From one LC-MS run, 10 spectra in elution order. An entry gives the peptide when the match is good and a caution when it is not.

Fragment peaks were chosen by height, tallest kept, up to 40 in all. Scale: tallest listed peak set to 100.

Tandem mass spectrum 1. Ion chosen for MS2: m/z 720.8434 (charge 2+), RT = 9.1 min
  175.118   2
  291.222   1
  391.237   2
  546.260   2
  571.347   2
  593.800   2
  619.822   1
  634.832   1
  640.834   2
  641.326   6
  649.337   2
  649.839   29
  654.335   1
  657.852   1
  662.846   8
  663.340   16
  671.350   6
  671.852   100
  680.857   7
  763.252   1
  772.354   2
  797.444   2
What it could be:
- [TMT6plex]-ANRPEGGS[Phospho]TSR, toss-up, 40%
- [TMT6plex]-ANRPEGGSTS[Phospho]R, long shot, 30%
- [TMT6plex]-ANRPEGGST[Phospho]SR, long shot, 15%
Annotated peaks, taking the likeliest candidate: y1 (175.118) | b3 (571.347) | b5 (797.444) | y6-H3PO4 (546.260) | y8-H3PO4 (772.354) | p-H3PO4++ (671.852)

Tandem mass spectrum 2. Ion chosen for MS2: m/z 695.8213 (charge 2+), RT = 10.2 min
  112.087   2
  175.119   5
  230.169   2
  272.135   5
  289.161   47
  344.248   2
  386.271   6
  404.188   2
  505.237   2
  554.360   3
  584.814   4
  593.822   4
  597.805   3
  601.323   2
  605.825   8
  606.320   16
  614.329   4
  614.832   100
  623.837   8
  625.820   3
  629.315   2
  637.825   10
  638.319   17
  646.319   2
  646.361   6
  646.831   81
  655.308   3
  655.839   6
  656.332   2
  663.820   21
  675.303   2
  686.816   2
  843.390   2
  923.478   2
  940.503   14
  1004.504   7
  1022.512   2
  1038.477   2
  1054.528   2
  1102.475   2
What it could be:
- [TMT6plex]-RVS[Phospho]SM[Oxidation]TDNR, likely, 75%
- [TMT6plex]-RVSS[Phospho]M[Oxidation]TDNR, long shot, 25%
Annotated peaks, taking the likeliest candidate: y1 (175.119) | y2 (289.161) | y3 (404.188) | y4 (505.237) | b1 (386.271) | b7 (1102.475) | y2-NH3 (272.135) | y6-CH4SO (675.303) | b3-H3PO4 (554.360) | b7-H3PO4 (1004.504) | b7-CH4SO (1038.477) | p-H3PO4++ (646.831) | p-CH4SO++ (663.820) | p-H2O++ (686.816) | imm(R-NH3) (112.087) | cleaved tag (230.169)

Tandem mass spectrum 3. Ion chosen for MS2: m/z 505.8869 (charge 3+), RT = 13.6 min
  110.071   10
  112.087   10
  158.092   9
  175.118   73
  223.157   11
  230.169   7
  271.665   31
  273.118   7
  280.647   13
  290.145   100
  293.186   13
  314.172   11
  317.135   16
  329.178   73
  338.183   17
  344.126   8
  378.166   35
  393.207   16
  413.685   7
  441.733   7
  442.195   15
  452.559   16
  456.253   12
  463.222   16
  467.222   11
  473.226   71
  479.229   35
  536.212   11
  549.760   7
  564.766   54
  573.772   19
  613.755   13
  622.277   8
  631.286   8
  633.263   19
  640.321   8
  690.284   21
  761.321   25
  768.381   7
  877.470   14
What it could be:
- [TMT6plex]-RSS[Phospho]DAGPMDDR, likely, 70%
- [TMT6plex]-RS[Phospho]SDAGPMDDR, long shot, 30%
Annotated peaks, taking the likeliest candidate: y1 (175.118) | y2 (290.145) | y4 (536.212) | y5 (633.263) | y5++ (317.135) | y6 (690.284) | y7 (761.321) | b4++ (378.166) | b5++ (413.685) | b6++ (442.195) | b9++ (613.755) | y1-NH3 (158.092) | y2-NH3 (273.118) | b3-H3PO4++ (271.665) | b4-H3PO4++ (329.178) | b6-H3PO4++ (393.207) | b7-H3PO4++ (441.733) | b9-H3PO4++ (564.766) | b10-H3PO4++ (622.277) | p-H3PO4+++ (473.226) | int PMD (344.126) | imm(R-NH3) (112.087) | cleaved tag (230.169)

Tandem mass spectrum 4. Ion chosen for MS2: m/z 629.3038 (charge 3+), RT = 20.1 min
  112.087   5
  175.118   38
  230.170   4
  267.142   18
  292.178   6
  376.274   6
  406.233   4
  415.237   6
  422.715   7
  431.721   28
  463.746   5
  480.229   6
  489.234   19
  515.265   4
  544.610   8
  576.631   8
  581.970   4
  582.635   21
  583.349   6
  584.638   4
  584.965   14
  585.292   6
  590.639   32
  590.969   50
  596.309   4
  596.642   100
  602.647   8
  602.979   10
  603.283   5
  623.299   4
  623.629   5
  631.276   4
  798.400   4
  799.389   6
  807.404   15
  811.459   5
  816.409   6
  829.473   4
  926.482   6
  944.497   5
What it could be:
- [TMT6plex]-RNT[Phospho]LDDTLDRSDR, very likely, 90%
Modifications: a TMT 6/10/11-plex tag on the N-terminus and phosphorylation on T3; Calculated mass: 1884.8894 Da; Precursor mass error: +0.1 ppm; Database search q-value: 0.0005; Residues the ladder does not order: R1-D5, T7-D9, R10-D12
Annotated peaks: y1 (175.118) | y4++ (267.142) | y7++ (431.721) | y8++ (489.234) | y4-H2O (515.265) | y5-NH3 (631.276) | y7-H2O++ (422.715) | y8-H2O++ (480.229) | b3-H3PO4 (583.349) | b3-H3PO4++ (292.178) | b5-H3PO4 (811.459) | b5-H3PO4++ (406.233) | b6-H3PO4 (926.482) | b6-H3PO4++ (463.746) | b12-H3PO4++ (807.404) | p-H3PO4+++ (596.642) | p-H2O+++ (623.299) | p-NH3+++ (623.629) | imm(R-NH3) (112.087) | cleaved tag (230.170)

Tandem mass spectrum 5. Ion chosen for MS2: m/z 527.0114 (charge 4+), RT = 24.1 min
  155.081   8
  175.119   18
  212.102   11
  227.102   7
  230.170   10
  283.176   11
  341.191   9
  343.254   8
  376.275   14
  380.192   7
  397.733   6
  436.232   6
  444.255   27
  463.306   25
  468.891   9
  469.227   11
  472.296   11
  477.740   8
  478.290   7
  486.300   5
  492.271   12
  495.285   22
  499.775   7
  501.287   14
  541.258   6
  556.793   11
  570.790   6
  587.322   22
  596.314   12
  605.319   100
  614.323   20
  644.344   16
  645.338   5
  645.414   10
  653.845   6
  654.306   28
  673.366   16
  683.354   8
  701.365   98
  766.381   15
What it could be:
- [TMT6plex]-LEDGGPPEVSRQS[Phospho]PTAR, very likely, 85%
- [TMT6plex]-LEDGGPPEVS[Phospho]RQSPTAR, long shot, 15%
Modifications: a TMT 6/10/11-plex tag on the N-terminus and phosphorylation on S13; Calculated mass: 2104.0153 Da; Precursor mass error: +0.6 ppm; Residues the ladder does not order: P7-E8, V9-S13, P14-A16
Annotated peaks, taking the likeliest candidate: y1 (175.119) | y4 (444.255) | y9++ (541.258) | y11++ (654.306) | y12+++ (468.891) | b1 (343.254) | b2 (472.296) | b3 (587.322) | b4 (644.344) | b5 (701.365) | y9-H3PO4++ (492.271) | y10-H3PO4++ (556.793) | y11-H3PO4++ (605.319) | y12-H3PO4++ (653.845) | b5-H2O (683.354) | a5 (673.366) | int GP (155.081) | int GGP (212.102) | int PE (227.102) | cleaved tag (230.170) | y12+++ 13C (469.227)

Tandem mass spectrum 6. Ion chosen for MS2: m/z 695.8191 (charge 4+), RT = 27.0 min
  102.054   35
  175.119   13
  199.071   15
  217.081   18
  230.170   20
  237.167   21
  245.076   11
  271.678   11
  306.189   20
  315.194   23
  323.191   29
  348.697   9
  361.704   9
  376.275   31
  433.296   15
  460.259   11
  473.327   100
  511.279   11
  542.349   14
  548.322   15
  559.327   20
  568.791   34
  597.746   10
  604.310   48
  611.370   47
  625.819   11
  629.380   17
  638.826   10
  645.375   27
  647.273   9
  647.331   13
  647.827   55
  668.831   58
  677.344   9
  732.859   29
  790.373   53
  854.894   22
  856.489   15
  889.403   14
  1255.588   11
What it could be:
- [TMT6plex]-TEVHPLDDAEQDESEESS[Phospho]PK[TMT6plex], near certain, 99%
Modifications: a TMT 6/10/11-plex tag on the N-terminus, phosphorylation on S18 and a TMT 6/10/11-plex tag on K20; Calculated mass: 2779.2479 Da; Precursor mass error: -0.2 ppm; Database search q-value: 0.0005; Residues the ladder does not order: T1-E2, P5-D7, S14-S18
Annotated peaks: y1 (376.275) | y2 (473.327) | y2++ (237.167) | b2 (460.259) | b3 (559.327) | b4++ (348.697) | b7++ (511.279) | b8++ (568.791) | b9++ (604.310) | b10++ (668.831) | b11++ (732.859) | b12++ (790.373) | b13++ (854.894) | y3-H3PO4 (542.349) | y3-H3PO4++ (271.678) | y4-H3PO4 (629.380) | y4-H3PO4++ (315.194) | b14-H2O++ (889.403) | int ES-H2O (199.071) | int ES (217.081) | int DE (245.076) | imm(E) (102.054) | cleaved tag (230.170)

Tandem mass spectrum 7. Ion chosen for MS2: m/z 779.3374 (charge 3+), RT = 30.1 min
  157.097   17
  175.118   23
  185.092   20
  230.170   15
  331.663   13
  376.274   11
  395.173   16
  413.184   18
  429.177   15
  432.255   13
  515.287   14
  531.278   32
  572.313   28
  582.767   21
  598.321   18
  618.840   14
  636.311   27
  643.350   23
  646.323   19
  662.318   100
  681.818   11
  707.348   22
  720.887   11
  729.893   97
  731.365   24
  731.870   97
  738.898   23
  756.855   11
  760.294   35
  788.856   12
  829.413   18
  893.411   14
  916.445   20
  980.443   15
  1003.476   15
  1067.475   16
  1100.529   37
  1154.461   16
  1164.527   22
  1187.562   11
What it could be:
- [TMT6plex]-AMT[Phospho]M[Oxidation]PPMSPSSGEAGGVTM[Oxidation]R, likely, 65%
- [TMT6plex]-AM[Oxidation]T[Phospho]MPPMSPSSGEAGGVTM[Oxidation]R, long shot, 35%
Annotated peaks, taking the likeliest candidate: y1 (175.118) | y6 (636.311) | y7 (707.348) | y9 (893.411) | y10 (980.443) | y11 (1067.475) | y12 (1164.527) | y12++ (582.767) | y16++ (788.856) | b4 (760.294) | y6-CH4SO (572.313) | y7-CH4SO (643.350) | y9-CH4SO (829.413) | y10-CH4SO (916.445) | y11-CH4SO (1003.476) | y12-CH4SO (1100.529) | y13-CH4SO (1187.562) | y16-CH4SO++ (756.855) | b3-H3PO4 (515.287) | b4-H3PO4 (662.318) | b8-H2O (1154.461) | int PPMS (413.184) | cleaved tag (230.170)

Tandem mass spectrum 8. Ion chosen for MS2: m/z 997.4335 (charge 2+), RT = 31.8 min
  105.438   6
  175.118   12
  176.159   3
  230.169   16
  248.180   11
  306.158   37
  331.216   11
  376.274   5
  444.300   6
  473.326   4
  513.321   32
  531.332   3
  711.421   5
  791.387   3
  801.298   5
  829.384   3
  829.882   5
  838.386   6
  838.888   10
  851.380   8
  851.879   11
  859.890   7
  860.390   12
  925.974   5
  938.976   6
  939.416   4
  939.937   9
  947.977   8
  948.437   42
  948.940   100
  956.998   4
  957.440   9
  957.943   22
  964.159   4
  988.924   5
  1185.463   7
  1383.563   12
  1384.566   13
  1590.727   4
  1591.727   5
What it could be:
- [TMT6plex]-TLS[Phospho]PTPSAEGC[Carbamidomethyl]YDMR, near certain, 98%
Modifications: a TMT 6/10/11-plex tag on the N-terminus, phosphorylation on S3 and carbamidomethylation on C11; Calculated mass: 1992.8525 Da; Precursor mass error: -0.0 ppm; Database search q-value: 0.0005; Residues the ladder does not order: P4-T5, P6-E9, G10-D13
Annotated peaks: y1 (175.118) | y2 (306.158) | y6 (801.298) | y10 (1185.463) | y12 (1383.563) | b1 (331.216) | b2 (444.300) | b3-H3PO4 (513.321) | b5-H3PO4 (711.421) | b5-H2O (791.387) | b13-H3PO4 (1590.727) | p-H3PO4++ (948.437) | p-NH3++ (988.924) | cleaved tag (230.169) | y12 13C (1384.566) | b13-H3PO4 13C (1591.727)

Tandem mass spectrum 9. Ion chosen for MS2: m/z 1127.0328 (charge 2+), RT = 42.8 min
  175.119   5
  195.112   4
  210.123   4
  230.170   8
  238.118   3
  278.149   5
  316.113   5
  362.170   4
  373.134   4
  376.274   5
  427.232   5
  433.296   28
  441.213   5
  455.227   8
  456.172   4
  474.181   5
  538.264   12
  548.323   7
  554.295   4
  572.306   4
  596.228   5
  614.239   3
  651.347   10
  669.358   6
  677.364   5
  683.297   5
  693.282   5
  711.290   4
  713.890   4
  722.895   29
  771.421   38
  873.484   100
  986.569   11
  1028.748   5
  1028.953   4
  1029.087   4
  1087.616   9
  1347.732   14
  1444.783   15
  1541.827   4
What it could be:
- [Acetyl]-SADGTGT[Phospho]PPPYTIPVEDGK[TMT6plex], very likely, 95%
Modifications: acetylation on the N-terminus, phosphorylation on T7 and a TMT 6/10/11-plex tag on K19; Calculated mass: 2252.0453 Da; Precursor mass error: +2.6 ppm; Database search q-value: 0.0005; Residues the ladder does not order: S1-D3, G6-T7, P10-Y11, P14-V15
Annotated peaks: y1 (376.274) | y2 (433.296) | y3 (548.323) | y4 (677.364) | y6 (873.484) | y7 (986.569) | y8 (1087.616) | y10 (1347.732) | y11 (1444.783) | y11++ (722.895) | y12 (1541.827) | y12++ (771.421) | b3 (316.113) | b4 (373.134) | b5 (474.181) | y11-H2O++ (713.890) | b5-H2O (456.172) | b7-H3PO4 (614.239) | b8-H3PO4 (711.290) | int PP (195.112) | int PYT (362.170) | int PPPY (455.227) | int PPYTI (572.306) | int PPPYTI (669.358) | cleaved tag (230.170)

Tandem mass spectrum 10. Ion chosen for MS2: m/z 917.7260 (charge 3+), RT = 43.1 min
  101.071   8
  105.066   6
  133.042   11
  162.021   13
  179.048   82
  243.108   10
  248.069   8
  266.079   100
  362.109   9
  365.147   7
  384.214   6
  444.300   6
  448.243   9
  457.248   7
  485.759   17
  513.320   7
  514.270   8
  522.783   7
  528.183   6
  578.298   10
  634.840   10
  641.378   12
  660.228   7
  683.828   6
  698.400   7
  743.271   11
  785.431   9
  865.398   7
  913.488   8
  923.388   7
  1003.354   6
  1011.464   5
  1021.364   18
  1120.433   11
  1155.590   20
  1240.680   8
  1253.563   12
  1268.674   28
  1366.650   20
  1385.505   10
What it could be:
- [TMT6plex]-TLS[Phospho]QGSQGGQLPPS[Phospho]PSNTMEVSC[Carbamidomethyl], likely, 70%
- [TMT6plex]-TLS[Phospho]QGSQGGQLPPSPS[Phospho]NTMEVSC[Carbamidomethyl], long shot, 15%
- [TMT6plex]-TLS[Phospho]QGSQGGQLPPSPSNT[Phospho]MEVSC[Carbamidomethyl], long shot, 10%
Annotated peaks, taking the likeliest candidate: y1 (179.048) | y2 (266.079) | y3 (365.147) | y12 (1385.505) | b2 (444.300) | b7 (1011.464) | b10 (1253.563) | b11 (1366.650) | y2-H2O (248.069) | b3-H3PO4 (513.320) | b4-H3PO4 (641.378) | b5-H3PO4 (698.400) | b6-H3PO4 (785.431) | b6-H2O (865.398) | b7-H3PO4 (913.488) | b10-H3PO4 (1155.590) | b11-H3PO4 (1268.674) | int QGG (243.108) | int PPS[Phospho] (362.109) | imm(Q) (101.071) | imm(C(cam)) (133.042)

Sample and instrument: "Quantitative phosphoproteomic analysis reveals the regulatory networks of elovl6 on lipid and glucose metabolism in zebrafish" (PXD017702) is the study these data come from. The sample was obtained from Danio rerio. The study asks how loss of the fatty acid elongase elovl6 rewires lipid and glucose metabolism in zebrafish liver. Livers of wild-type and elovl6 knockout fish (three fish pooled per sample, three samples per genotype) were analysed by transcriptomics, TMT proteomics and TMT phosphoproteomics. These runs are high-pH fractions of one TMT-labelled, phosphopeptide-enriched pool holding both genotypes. Experimental condition: material: liver; extract: IMAC phosphopeptide enrichment; tmt mix: wild type and elovl6 knockout livers. The protease here was trypsin. Fragmentation by HCD; spectra measured on Q Exactive Plus.